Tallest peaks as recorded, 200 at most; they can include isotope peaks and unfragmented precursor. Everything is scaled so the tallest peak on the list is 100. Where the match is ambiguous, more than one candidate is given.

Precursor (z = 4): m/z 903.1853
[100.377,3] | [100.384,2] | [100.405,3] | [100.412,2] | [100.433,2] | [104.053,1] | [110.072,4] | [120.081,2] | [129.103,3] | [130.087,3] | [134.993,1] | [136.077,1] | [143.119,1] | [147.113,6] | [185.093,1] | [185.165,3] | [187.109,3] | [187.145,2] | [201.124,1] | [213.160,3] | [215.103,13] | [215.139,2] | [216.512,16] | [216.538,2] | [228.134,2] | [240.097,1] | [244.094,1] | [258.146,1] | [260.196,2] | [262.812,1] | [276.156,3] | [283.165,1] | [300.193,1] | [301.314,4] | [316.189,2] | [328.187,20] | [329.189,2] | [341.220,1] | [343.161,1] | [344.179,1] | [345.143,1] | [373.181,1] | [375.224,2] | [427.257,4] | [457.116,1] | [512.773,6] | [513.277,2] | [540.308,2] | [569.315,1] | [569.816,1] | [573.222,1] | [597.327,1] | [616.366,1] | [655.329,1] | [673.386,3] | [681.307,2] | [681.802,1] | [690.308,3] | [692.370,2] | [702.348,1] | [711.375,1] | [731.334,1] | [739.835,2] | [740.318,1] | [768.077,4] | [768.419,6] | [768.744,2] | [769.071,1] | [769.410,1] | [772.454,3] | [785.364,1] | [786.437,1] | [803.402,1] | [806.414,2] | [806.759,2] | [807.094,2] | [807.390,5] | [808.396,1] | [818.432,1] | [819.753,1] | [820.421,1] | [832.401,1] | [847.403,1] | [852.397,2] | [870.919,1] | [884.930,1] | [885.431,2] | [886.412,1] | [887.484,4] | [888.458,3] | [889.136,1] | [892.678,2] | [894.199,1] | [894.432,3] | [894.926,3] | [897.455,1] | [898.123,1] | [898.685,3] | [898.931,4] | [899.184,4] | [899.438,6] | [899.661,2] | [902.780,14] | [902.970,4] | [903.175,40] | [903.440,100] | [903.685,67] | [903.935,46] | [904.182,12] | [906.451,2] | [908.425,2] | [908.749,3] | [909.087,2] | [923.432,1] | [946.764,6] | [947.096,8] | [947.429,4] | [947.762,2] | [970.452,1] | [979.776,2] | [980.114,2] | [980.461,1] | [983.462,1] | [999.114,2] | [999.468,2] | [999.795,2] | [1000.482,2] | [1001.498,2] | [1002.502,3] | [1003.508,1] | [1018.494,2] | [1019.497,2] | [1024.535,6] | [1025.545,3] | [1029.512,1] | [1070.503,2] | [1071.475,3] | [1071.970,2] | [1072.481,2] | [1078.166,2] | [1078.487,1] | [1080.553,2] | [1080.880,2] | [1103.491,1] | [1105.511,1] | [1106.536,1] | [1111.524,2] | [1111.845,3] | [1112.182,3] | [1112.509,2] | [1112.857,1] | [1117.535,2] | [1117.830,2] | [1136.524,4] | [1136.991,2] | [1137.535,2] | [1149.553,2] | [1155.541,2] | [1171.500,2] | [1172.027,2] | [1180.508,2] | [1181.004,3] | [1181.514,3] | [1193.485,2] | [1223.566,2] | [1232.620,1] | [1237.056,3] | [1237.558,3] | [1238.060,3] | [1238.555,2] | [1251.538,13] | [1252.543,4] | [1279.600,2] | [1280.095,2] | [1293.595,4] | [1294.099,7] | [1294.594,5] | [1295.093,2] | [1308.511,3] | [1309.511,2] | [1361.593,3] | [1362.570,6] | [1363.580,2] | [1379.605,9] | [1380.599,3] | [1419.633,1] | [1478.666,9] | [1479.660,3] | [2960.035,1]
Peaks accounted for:
| m/z | ion |
|---|---|
| 147.11 | y1 |
| 260.20 | y2 |
| 616.37 | y6 |
| 673.39 | y7 |
| 772.45 | y8 |
| 887.48 | y9 |
| 1024.54 | y10 |
| 512.77 | y10++ |
| 569.32 | y11++ |
| 711.38 | y20+++ |
| 768.08 | y22+++ |
| 806.41 | y23+++ |
| 1193.49 | b11 |
| 1308.51 | b12 |
| 1071.48 | b20++ |
| 1136.99 | b21++ |
| 1180.51 | b22++ |
| 1237.06 | b23++ |
| 1293.60 | b24++ |
| 908.43 | b25+++ |
| 1419.63 | b26++ |
| 946.76 | b26+++ |
| 979.78 | b27+++ |
| 129.10 | y1-H2O |
| 130.09 | y1-NH3 |
| 328.19 | y7-H2O++ |
| 1171.50 | b22-H2O++ |
| 898.69 | precursor-H2O++++ |
| 898.93 | precursor-NH3++++ |
| 104.05 | immonium M |
| 110.07 | immonium H |
| 513.28 | y10++ iso1 |
| 569.82 | y11++ iso1 |
| 768.42 | y22+++ iso1 |
| 899.18 | precursor-NH3++++ iso1 |
| 899.44 | precursor-NH3++++ iso2 |
| 947.10 | b26+++ iso1 |
| 947.43 | b26+++ iso2 |
| 947.76 | b26+++ iso3 |
| 980.11 | b27+++ iso1 |
| 1025.55 | y10 iso1 |
| 1071.97 | b20++ iso1 |
| 1072.48 | b20++ iso2 |
| 1181.00 | b22++ iso1 |
| 1181.51 | b22++ iso2 |
| 1237.56 | b23++ iso1 |
| 1238.06 | b23++ iso2 |
| 1238.56 | b23++ iso3 |
| 1294.10 | b24++ iso1 |
| 1294.59 | b24++ iso2 |
| 1295.09 | b24++ iso3 |
| 1309.51 | b12 iso1 |
Candidates, best first: {"RAEETGMSSEDDGLPRSPPEMSLLHDVGPGTTIK": 0.90}
Mods: none
Monoisotopic mass: 3608.7087 Da
Mass error: +0.9 ppm
Share of listed intensity explained: 24%
Bond coverage: 14 of 33
From protein: Capping protein inhibiting regulator of actin like (Cracdl, E9Q3M9)
Location: 146-179
Protein's organism: Mus musculus
Precursor neutral mass: 3608.712 Da

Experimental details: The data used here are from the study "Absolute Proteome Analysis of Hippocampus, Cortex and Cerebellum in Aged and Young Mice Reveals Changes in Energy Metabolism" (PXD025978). Species: Mus musculus. Experimental condition: strain: C57BL/10J; extract: SDS lysate, MED FASP LysC and trypsin digest. The peptides come from proteins digested with trypsin. Note that the data were acquired on Q Exactive HF with HCD fragmentation.